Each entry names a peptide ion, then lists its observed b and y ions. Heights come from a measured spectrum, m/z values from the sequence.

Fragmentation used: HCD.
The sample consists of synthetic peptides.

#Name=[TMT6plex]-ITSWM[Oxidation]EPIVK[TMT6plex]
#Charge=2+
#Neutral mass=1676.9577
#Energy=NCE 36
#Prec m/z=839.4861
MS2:
343.2543 (55) b1
376.2757 (68) y1
444.3019 (29) b2
475.3441 (36) y2
531.3340 (32) b3
588.4282 (4) y3
685.4810 (100) y4
717.4133 (25) b4
814.5236 (20) y5
864.4487 (9) b5
961.5590 (7) y6
993.4913 (16) b6
1090.5441 (1) b7
1147.6383 (4) y7
1203.6282 (5) b8
1234.6703 (4) y8
1302.6965 (4) b9
1335.7180 (6) y9

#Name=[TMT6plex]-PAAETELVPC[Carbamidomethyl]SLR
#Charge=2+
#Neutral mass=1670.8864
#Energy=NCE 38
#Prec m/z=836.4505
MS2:
175.1190 (91) y1
288.2030 (15) y2
327.2230 (6) b1
375.2350 (15) y3
398.2601 (72) b2
469.2972 (46) b3
535.2657 (4) y4
598.3398 (49) b4
632.3185 (78) y5
699.3875 (23) b5
731.3868 (17) y6
828.4301 (100) b6
844.4709 (34) y7
941.5141 (78) b7
973.5135 (14) y8
1040.5825 (48) b8
1074.5612 (34) y9
1203.6038 (18) y10
1274.6409 (21) y11
1345.6780 (10) y12

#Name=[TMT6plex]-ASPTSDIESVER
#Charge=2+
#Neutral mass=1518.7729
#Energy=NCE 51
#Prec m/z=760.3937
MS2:
175.1190 (100) y1
301.2073 (72) b1
304.1616 (12) y2
388.2393 (67) b2
403.2299 (8) y3
490.2620 (24) y4
586.3398 (11) b4
619.3046 (4) y5
673.3718 (8) b5
732.3887 (20) y6
788.3987 (75) b6
847.4156 (2) y7
901.4828 (4) b7
1030.5254 (2) b8
1035.4952 (2) y9

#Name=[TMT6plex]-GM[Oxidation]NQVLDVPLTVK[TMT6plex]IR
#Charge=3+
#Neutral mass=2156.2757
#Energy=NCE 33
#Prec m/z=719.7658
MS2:
175.1190 (9) y1
528.3605 (47) y7++
577.8948 (100) y8++
676.3286 (9) b4
691.9503 (3) y10++
775.3970 (6) b5
1003.5080 (16) b7
1055.7139 (19) y7
1102.5764 (3) b8

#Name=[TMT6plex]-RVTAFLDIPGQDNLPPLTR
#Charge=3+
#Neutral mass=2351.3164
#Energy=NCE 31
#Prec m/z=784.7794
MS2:
175.1190 (4) y1
276.1666 (2) y2
292.1818 (6) y5++
389.2507 (1) y3
402.7501 (2) b5++
459.2921 (4) b6++
486.3035 (6) y4
516.8056 (100) b7++
573.3477 (29) b8++
583.3562 (45) y5
604.3251 (37) y11++
621.8740 (5) b9++
650.3848 (3) b10++
660.8671 (2) y12++
696.4403 (5) y6
714.4141 (4) b11++
771.9275 (6) b12++
804.4929 (2) b5
810.4832 (12) y7
828.9490 (8) b13++
885.4910 (7) b14++
917.5770 (2) b6
925.5101 (10) y8
1032.6040 (45) b7
1053.5687 (3) y9
1110.5902 (12) y10
1145.6880 (24) b8
1207.6429 (41) y11
1299.7622 (1) b10
1320.7271 (6) y12
1435.7540 (1) y13

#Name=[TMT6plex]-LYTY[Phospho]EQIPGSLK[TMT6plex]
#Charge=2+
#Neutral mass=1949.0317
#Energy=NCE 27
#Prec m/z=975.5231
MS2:
343.2543 (24) b1
376.2757 (25) y1
489.3598 (8) y2
506.3176 (13) b2
576.3918 (5) y3
607.3653 (4) b3
633.4133 (3) y4
730.4661 (100) y5
843.5501 (7) y6
850.3950 (4) b4
971.6087 (5) y7
979.4376 (9) b5
1100.6512 (3) y8
1107.4961 (13) b6
1220.5802 (54) b7
1343.6809 (3) y9
1444.7286 (7) y10
1574.7705 (3) b11
1607.7920 (9) y11

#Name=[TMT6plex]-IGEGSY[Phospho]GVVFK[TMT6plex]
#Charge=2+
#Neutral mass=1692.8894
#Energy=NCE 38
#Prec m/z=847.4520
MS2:
343.2543 (69) b1
376.2757 (100) y1
400.2757 (38) b2
523.3442 (88) y2
529.3184 (63) b3
586.3398 (19) b4
622.4125 (44) y3
673.3718 (17) b5
721.4810 (7) y4
778.5024 (22) y5
916.4015 (7) b6
973.4230 (16) b7
1021.5321 (4) y6
1072.4913 (27) b8
1108.5641 (10) y7
1165.5856 (22) y8
1171.5598 (20) b9
1318.6282 (10) b10
1351.6497 (21) y10

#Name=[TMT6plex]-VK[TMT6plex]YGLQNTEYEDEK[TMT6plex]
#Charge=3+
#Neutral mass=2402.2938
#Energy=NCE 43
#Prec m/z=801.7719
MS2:
329.2386 (51) b1
343.7519 (30) b2++
376.2757 (82) y1
425.2836 (26) b3++
453.7943 (85) b4++
505.3183 (100) y2
510.3363 (50) b5++
574.3656 (53) b6++
620.3453 (49) y3
631.3871 (56) b7++
681.9109 (6) b8++
686.4965 (30) b2
746.4322 (11) b9++
749.3879 (27) y4
849.5599 (12) b3
906.5813 (23) b4
912.4512 (27) y5
1019.6653 (9) b5
1041.4938 (10) y6
1142.5415 (6) y7
1147.7240 (5) b6
1261.7668 (6) b7

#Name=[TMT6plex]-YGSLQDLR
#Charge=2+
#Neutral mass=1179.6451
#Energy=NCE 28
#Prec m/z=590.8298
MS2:
175.1190 (6) y1
288.2030 (100) y2
393.2336 (3) b1
537.2870 (2) b3
650.3711 (2) b4
778.4297 (1) b5
788.4261 (1) y7
893.4566 (27) b6

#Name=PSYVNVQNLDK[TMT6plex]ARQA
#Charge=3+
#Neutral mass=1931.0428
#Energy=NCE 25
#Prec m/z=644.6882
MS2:
185.0921 (33) b2
348.1554 (24) b3
401.7585 (16) y5++
447.2238 (13) b4
459.2719 (7) y6++
515.8140 (7) y7++
561.2667 (7) b5
572.8354 (13) y8++
636.8647 (62) y9++
660.3351 (7) b6
686.3989 (31) y10++
743.4204 (100) y11++
792.9546 (60) y12++
802.5096 (2) y5
874.4863 (73) y13++
918.0023 (73) y14++

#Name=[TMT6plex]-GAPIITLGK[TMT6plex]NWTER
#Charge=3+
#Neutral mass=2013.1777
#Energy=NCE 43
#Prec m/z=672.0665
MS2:
175.1190 (64) y1
203.1082 (2) y3++
287.1917 (51) b1
304.1616 (7) y2
358.2288 (100) b2
405.2092 (6) y3
455.2816 (12) b3
531.7983 (2) y6++
560.3090 (3) y7++
568.3656 (49) b4
591.2885 (5) y4
616.8511 (2) y8++
655.4340 (3) b9++
667.3749 (4) y9++
681.4497 (15) b5
705.3315 (4) y5
712.4555 (5) b10++
723.9169 (4) y10++
780.4590 (2) y11++
782.4974 (8) b6
828.9854 (10) y12++
856.0190 (1) b12++
864.5039 (2) y13++
895.5814 (2) b7
920.5403 (4) b13++
1062.5894 (1) y6
1119.6108 (7) y7
1232.6949 (3) y8
1333.7426 (5) y9
1446.8267 (1) y10

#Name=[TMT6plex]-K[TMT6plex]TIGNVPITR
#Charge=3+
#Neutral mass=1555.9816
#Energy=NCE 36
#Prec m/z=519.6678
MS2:
175.1190 (48) y1
243.6554 (4) y4++
276.1666 (5) y2
294.2177 (13) b1++
344.7415 (23) b2++
389.2507 (2) y3
401.2836 (17) b3++
429.7943 (11) b4++
486.3035 (34) y4
486.8158 (85) b5++
536.3500 (100) b6++
584.8763 (6) b7++
585.3719 (13) y5
587.4281 (3) b1
641.4184 (20) b8++
688.4758 (1) b2
691.9422 (14) b9++
699.4148 (6) y6
756.4363 (34) y7
801.5599 (1) b3
858.5813 (2) b4
869.5203 (10) y8
970.5680 (17) y9
972.6243 (11) b5
1071.6926 (8) b6

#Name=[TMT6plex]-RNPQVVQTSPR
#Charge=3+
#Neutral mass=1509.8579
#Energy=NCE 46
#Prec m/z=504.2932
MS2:
175.1190 (94) y1
193.6393 (58) b1++
250.6608 (30) b2++
272.1717 (52) y2
299.1871 (42) b3++
359.2037 (26) y3
363.2164 (100) b4++
386.2713 (16) b1
412.7506 (66) b5++
460.2514 (42) y4
462.2849 (46) b6++
500.3142 (14) b2
526.3141 (36) b7++
588.3100 (68) y5
597.3670 (32) b3
687.3784 (64) y6
725.4256 (26) b4
786.4468 (34) y7
824.4940 (18) b5
1011.5582 (16) y9